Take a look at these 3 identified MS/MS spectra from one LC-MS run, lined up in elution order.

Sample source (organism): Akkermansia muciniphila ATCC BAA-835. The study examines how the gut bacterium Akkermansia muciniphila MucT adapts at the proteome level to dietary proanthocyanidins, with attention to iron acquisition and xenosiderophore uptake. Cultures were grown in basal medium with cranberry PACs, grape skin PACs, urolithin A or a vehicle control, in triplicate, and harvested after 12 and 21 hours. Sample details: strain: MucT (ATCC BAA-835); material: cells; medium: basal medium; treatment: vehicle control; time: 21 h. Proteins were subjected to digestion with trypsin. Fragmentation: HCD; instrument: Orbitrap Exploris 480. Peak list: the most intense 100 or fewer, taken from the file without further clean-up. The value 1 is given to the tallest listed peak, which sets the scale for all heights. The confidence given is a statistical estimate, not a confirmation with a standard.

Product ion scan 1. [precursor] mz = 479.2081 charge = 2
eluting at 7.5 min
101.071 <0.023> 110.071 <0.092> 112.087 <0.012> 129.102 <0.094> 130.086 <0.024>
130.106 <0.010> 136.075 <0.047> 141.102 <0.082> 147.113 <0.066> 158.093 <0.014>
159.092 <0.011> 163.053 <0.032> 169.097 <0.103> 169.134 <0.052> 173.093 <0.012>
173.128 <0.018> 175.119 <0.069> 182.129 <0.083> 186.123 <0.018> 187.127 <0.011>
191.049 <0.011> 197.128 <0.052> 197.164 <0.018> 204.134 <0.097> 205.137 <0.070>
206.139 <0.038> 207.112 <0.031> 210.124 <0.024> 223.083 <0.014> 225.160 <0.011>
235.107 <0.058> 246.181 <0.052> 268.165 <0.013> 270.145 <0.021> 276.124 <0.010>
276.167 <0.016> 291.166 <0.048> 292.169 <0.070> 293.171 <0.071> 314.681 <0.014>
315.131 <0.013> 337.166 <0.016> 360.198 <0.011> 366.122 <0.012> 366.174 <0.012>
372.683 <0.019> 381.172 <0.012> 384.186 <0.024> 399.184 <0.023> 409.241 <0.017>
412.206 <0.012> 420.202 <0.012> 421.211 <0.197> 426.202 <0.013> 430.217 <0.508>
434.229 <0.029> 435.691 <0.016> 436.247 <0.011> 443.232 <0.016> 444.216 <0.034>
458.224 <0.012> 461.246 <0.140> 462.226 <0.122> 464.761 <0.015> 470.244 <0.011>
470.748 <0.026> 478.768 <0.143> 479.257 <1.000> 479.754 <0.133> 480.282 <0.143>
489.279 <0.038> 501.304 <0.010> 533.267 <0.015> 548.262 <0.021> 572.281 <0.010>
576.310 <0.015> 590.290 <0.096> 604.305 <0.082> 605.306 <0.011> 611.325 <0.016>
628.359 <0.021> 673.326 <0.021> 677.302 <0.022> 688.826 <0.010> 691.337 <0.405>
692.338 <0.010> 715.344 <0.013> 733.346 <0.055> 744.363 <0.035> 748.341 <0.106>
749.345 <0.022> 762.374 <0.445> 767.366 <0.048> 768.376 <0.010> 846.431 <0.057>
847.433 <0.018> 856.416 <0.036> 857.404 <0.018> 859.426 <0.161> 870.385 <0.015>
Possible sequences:
1) SCYDEGKR, probable
Modifications: none
Molecular formula: C38H60N12O15S
Monoisotopic mass: 956.4022 Da
Share of listed intensity explained: 7%
Fragment annotation: 112.087 (imm(R-NH3)) | 136.075 (imm(Y)) | 158.093 (y_1-NH3) | 163.053 (a_2) | 175.119 (y_1) | 191.049 (b_2) | 384.186 (y_6++) | 435.691 (y_7++) | 489.279 (y_4) | 604.305 (y_5) | 605.306 (y_5 iso1) | 767.366 (y_6) | 768.376 (y_6 iso1) | 870.385 (y_7)

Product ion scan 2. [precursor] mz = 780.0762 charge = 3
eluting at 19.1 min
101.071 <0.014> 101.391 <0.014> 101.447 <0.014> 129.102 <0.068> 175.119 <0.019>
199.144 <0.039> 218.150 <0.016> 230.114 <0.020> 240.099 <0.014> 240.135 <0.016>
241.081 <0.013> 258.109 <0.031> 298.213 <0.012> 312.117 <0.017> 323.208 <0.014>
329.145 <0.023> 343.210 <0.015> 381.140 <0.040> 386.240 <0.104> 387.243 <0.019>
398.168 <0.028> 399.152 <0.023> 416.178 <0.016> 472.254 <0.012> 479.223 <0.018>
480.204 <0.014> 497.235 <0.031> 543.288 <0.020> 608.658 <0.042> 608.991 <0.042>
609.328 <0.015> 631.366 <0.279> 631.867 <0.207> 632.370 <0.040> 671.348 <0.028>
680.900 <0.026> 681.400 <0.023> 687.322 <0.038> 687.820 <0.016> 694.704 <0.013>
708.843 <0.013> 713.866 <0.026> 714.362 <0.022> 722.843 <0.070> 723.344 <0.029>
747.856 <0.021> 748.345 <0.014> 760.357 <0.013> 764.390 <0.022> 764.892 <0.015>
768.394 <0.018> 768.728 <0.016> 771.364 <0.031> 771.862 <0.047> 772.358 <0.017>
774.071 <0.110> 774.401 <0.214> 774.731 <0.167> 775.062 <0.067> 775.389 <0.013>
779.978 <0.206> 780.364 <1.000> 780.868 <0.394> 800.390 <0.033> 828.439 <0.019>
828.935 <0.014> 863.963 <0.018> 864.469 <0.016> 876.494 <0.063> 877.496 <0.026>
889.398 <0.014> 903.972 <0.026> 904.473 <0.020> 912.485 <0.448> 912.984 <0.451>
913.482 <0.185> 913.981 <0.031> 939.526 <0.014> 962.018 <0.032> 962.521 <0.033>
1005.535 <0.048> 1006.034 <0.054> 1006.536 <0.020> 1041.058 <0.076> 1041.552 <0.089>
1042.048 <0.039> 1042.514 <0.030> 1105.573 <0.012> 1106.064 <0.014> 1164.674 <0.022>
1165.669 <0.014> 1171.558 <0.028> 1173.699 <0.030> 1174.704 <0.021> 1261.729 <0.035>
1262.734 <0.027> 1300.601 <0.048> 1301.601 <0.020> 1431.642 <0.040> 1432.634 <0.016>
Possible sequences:
1) QEASVPAKTPEELQQEELRR, probable
Modifications: none
Molecular formula: C98H164N30O36
Monoisotopic mass: 2337.1925 Da
Share of listed intensity explained: 33%
Fragment annotation: 101.071 (a_1) | 175.119 (y_1) | 230.114 (a_2) | 240.099 (b_2-H2O) | 241.081 (b_2-NH3) | 258.109 (b_2) | 312.117 (b_3-NH3) | 329.145 (b_3) | 398.168 (b_4-H2O) | 399.152 (b_4-NH3) | 416.178 (b_4) | 497.235 (b_5-H2O) | 713.866 (y_11++) | 714.362 (y_11++ iso1) | 764.390 (y_12++) | 764.892 (y_12++ iso1) | 774.071 (precursor-H2O+++) | 774.401 (precursor-NH3+++) | 774.731 (precursor-NH3+++ iso1) | 775.062 (precursor-NH3+++ iso2) | 828.439 (y_13++) | 828.935 (y_13++ iso1) | 863.963 (y_14++) | 864.469 (y_14++ iso1) | 903.972 (y_15-NH3++) | 904.473 (y_15-NH3++ iso1) | 912.485 (b_9) | 913.482 (b_9 iso1) | 962.018 (y_16++) | 962.521 (y_16++ iso1) | 1005.535 (y_17++) | 1006.034 (y_17++ iso1) | 1006.536 (y_17++ iso2) | 1041.058 (y_18++) | 1041.552 (y_18++ iso1) | 1042.048 (y_18++ iso2) | 1105.573 (y_19++)
Further peaks fit a co-eluting peptide: VVVPPKGAAPSAVPAAK [z=2] - 199.144 (b_2) | 218.150 (y_2) | 298.213 (b_3) | 386.240 (y_4) | 939.526 (y_11) | 1164.674 (y_13) | 1173.699 (b_13) | 1261.729 (y_14)

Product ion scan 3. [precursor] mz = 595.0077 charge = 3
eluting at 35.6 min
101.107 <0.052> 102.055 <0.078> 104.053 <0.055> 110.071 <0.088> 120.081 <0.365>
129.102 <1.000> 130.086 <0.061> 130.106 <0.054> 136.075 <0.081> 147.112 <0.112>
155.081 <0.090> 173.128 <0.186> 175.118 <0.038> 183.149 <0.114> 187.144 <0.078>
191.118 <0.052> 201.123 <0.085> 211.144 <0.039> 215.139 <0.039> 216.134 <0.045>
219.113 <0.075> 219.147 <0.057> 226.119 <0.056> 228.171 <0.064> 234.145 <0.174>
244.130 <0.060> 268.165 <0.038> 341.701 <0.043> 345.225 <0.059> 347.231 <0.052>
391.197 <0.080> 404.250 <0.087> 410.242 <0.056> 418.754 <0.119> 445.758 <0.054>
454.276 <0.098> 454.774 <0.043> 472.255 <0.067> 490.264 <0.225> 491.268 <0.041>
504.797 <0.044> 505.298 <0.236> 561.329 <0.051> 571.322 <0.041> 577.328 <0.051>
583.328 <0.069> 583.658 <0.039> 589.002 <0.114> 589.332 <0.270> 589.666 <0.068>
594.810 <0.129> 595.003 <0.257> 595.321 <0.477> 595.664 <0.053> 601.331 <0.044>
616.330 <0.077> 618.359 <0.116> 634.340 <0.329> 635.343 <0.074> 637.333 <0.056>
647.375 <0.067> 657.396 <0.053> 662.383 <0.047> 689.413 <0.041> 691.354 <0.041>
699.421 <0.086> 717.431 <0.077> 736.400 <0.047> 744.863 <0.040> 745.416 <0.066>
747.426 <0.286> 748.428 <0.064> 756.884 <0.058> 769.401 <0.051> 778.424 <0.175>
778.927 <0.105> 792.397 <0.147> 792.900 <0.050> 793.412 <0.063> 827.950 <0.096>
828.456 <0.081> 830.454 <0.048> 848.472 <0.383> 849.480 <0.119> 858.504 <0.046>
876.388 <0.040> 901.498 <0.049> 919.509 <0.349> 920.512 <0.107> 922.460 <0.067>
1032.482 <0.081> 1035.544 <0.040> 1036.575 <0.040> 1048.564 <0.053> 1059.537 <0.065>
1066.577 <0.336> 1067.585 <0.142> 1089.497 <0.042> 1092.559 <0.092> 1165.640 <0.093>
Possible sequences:
1) KVFDKVFATLETGLSK, secure
Modifications: none
Molecular formula: C83H135N19O24
Monoisotopic mass: 1781.9927 Da
Share of listed intensity explained: 70%
Fragment annotation: 101.107 (a_1) | 102.055 (imm(E)) | 120.081 (imm(F)) | 129.102 (y_1-H2O) | 130.086 (y_1-NH3) | 130.106 (y_1-H2O iso1) | 147.112 (y_1) | 173.128 (int LS-CO) | 187.144 (int TL-CO) | 191.118 (int FA-CO) | 201.123 (int LS) | 211.144 (b_2-NH3) | 215.139 (int TL) | 216.134 (y_2-H2O) | 219.113 (int FA) | 228.171 (b_2) | 234.145 (y_2) | 244.130 (int DK) | 347.231 (y_3) | 391.197 (int FDK) | 404.250 (y_4) | 472.255 (b_4-H2O) | 490.264 (b_4) | 491.268 (b_4 iso1) | 505.298 (y_5) | 583.328 (y_11++) | 589.002 (precursor-H2O+++) | 589.332 (precursor-NH3+++) | 589.666 (precursor-NH3+++ iso1) | 595.003 (precursor+++) | 601.331 (b_5-NH3) | 616.330 (y_6-H2O) | 618.359 (b_5) | 634.340 (y_6) | 635.343 (y_6 iso1) | 647.375 (y_12++) | 699.421 (b_6-H2O) | 717.431 (b_6) | 747.426 (y_7) | 748.428 (y_7 iso1) | 778.424 (y_14++) | 778.927 (y_14++ iso1) | 827.950 (y_15++) | 828.456 (y_15++ iso1) | 830.454 (y_8-H2O) | 848.472 (y_8) | 849.480 (y_8 iso1) | 901.498 (y_9-H2O) | 919.509 (y_9) | 920.512 (y_9 iso1) | 1036.575 (b_9) | 1048.564 (y_10-H2O) | 1066.577 (y_10) | 1067.585 (y_10 iso1) | 1165.640 (y_11)